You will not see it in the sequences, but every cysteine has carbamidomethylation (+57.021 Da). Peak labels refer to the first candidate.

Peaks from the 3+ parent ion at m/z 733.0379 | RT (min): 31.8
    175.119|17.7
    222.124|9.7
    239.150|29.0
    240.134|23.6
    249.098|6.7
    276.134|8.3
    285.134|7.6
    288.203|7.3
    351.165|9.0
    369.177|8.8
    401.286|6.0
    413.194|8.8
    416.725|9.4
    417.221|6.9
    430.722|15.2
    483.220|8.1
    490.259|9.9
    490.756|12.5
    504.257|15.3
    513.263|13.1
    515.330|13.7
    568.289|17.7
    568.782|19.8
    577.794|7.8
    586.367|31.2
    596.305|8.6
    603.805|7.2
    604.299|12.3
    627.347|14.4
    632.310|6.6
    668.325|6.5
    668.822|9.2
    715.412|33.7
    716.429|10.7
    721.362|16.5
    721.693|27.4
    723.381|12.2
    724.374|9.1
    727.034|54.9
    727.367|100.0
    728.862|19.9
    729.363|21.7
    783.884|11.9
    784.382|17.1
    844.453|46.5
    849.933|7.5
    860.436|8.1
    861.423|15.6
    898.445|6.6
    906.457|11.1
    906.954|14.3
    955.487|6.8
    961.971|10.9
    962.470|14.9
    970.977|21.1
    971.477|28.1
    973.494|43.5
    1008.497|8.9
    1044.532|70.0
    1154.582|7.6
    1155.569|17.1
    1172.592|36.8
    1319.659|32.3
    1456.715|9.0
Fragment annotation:
ion	m/z
y1 +R	175.119
y2 +L	288.203
y3 +L	401.286
y4 +N	515.330
y5 +A	586.367
y6 +E	715.412
y7 +E	844.453
y8 +E	973.494
y9 +A	1044.532
y10 +Q	1172.592
y11 +F	1319.659
y12 +H	1456.715
y12++	728.862
y15++ +NIQ	906.457
y16++ +E	970.977
b8++	513.263
y8-H2O	955.487
y10-H2O	1154.582
y10-NH3	1155.569
y10-H2O++	577.794
y13-H2O++	783.884
y13-NH3++	784.382
y16-H2O++	961.971
y16-NH3++	962.470
b2-H2O	239.150
b2-NH3	240.134
b3-NH3	369.177
b4-NH3	483.220
b5-NH3	596.305
b6-H2O	723.381
b7-H2O	860.436
b7-NH3	861.423
b7-H2O++	430.722
b8-NH3	1008.497
b8-H2O++	504.257
b9-H2O++	568.289
b9-NH3++	568.782
b10-H2O++	603.805
b10-NH3++	604.299
b11-H2O++	668.325
b11-NH3++	668.822
prec-H2O+++	727.034
prec-NH3+++	727.367
int FQ	276.134
int HF	285.134
int QHF	413.194
y12++ iso1	729.363
y15++ iso1	906.954
y16++ iso1	971.477
Peptide matches:
1. QKENIQHFQAEEEANLLR [0.99]
Modified residues: none
Chemical formula: C94H149N29O32
Error: -0.2 ppm
Intensity explained: 86%
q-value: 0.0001
Protein's organism: Mus musculus
Neutral mass: 2196.092 Da
Stretches of unproven order: Q1-K2, N4-Q6

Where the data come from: Source organism: Mus musculus. Proximity labelling study identifying proteins near mitofusin 2: biotinylated proteins from mouse B16F10 melanoma cells stably expressing TurboID-MFN2 were enriched on streptavidin beads and analysed by proteomics. Streptavidin bead pull-down of biotinylated proteins from TurboID-MFN2 expressing cells; LC-MS/MS on Q Exactive. Conditions of this sample: strain: B16F10; material: cells; genotype: stable expression of TurboID-MFN2; extract: streptavidin pull-down of biotinylated proteins. enzyme=trypsin. Fragmentation: HCD; instrument: Q Exactive.